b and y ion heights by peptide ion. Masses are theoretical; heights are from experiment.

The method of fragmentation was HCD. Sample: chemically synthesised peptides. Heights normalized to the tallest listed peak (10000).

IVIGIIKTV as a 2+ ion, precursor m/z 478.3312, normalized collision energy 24
  118.086 ... 231 y_1
  213.160 ... 7295 b_2
  219.134 ... 685 y_2
  287.202 ... 66 y_5++
  326.244 ... 716 b_3
  347.229 ... 864 y_3
  372.255 ... 2263 y_7++
  383.265 ... 699 b_4
  419.792 ... 103 b_8++
  421.789 ... 191 y_8++
  460.313 ... 1174 y_4
  496.349 ... 609 b_5
  573.397 ... 611 y_5
  609.433 ... 329 b_6
  630.419 ... 4583 y_6
  737.528 ... 161 b_7
  743.503 ... 10000 y_7
  838.576 ... 314 b_8
  842.571 ... 746 y_8

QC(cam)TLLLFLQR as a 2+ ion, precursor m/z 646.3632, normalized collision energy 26
  175.119 ... 1631 y_1
  303.178 ... 1332 y_2
  416.262 ... 3560 y_3
  563.330 ... 8125 y_4
  676.414 ... 10000 y_5
  789.498 ... 7734 y_6
  902.582 ... 1428 y_7
  1003.630 ... 4526 y_8

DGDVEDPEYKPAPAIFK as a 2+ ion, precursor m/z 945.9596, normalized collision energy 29
  147.113 ... 1656 y_1
  173.056 ... 497 b_2
  288.083 ... 10000 b_3
  294.181 ... 5298 y_2
  387.151 ... 2671 b_4
  407.265 ... 1017 y_3
  478.302 ... 256 y_4
  516.194 ... 1682 b_5
  517.805 ... 129 y_9++
  575.355 ... 3352 y_5
  582.327 ... 103 y_10++
  630.853 ... 6240 y_11++
  631.221 ... 2335 b_6
  646.392 ... 384 y_6
  688.366 ... 1471 y_12++
  707.312 ... 131 b_13++
  728.273 ... 91 b_7
  742.831 ... 277 b_14++
  743.445 ... 6875 y_7
  752.888 ... 1025 y_13++
  802.422 ... 980 y_14++
  857.316 ... 752 b_8
  859.935 ... 288 y_15++
  871.540 ... 1786 y_8
  888.446 ... 673 y_16++
  1020.379 ... 834 b_9
  1034.603 ... 1354 y_9
  1148.474 ... 114 b_10
  1163.646 ... 424 y_10
  1260.699 ... 4565 y_11
  1316.564 ... 329 b_12
  1375.726 ... 856 y_12
  1484.654 ... 177 b_14
  1504.768 ... 370 y_13

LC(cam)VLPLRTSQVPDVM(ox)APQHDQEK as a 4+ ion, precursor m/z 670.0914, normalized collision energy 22
  147.113 ... 151 y_1
  274.122 ... 5063 b_2
  373.190 ... 3018 b_3
  404.214 ... 97 y_3
  441.209 ... 234 y_7++
  470.882 ... 573 y_12+++
  486.274 ... 1057 b_4
  519.241 ... 110 y_4
  520.800 ... 89 b_9++
  584.829 ... 549 b_10++
  599.780 ... 566 y_10++
  634.363 ... 773 b_11++
  657.293 ... 112 y_11++
  705.820 ... 3079 y_12++
  731.364 ... 6860 y_19+++
  755.354 ... 277 y_13++
  769.058 ... 4883 y_20+++
  802.081 ... 10000 y_21+++
  855.425 ... 1328 y_22+++
  881.411 ... 353 y_7
  1267.719 ... 157 b_11

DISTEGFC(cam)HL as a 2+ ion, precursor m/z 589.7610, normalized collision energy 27
  132.102 ... 255 y_1
  229.118 ... 5259 b_2
  269.161 ... 1514 y_2
  316.150 ... 1091 b_3
  381.666 ... 153 y_6++
  417.198 ... 118 b_4
  429.191 ... 1237 y_3
  432.189 ... 293 y_7++
  475.705 ... 704 y_8++
  546.241 ... 125 b_5
  576.260 ... 581 y_4
  633.281 ... 4575 y_5
  762.324 ... 2815 y_6
  863.372 ... 2720 y_7
  950.404 ... 10000 y_8

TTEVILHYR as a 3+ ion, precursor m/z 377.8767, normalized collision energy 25
  203.103 ... 3577 b_2
  294.666 ... 3345 y_4++
  338.182 ... 4355 y_2
  351.208 ... 4773 y_5++
  400.742 ... 5615 y_6++
  465.264 ... 8486 y_7++
  475.241 ... 8872 y_3
  515.788 ... 6572 y_8++
  588.325 ... 10000 y_4
  657.382 ... 3267 b_6
  701.409 ... 7373 y_5
  800.478 ... 3325 y_6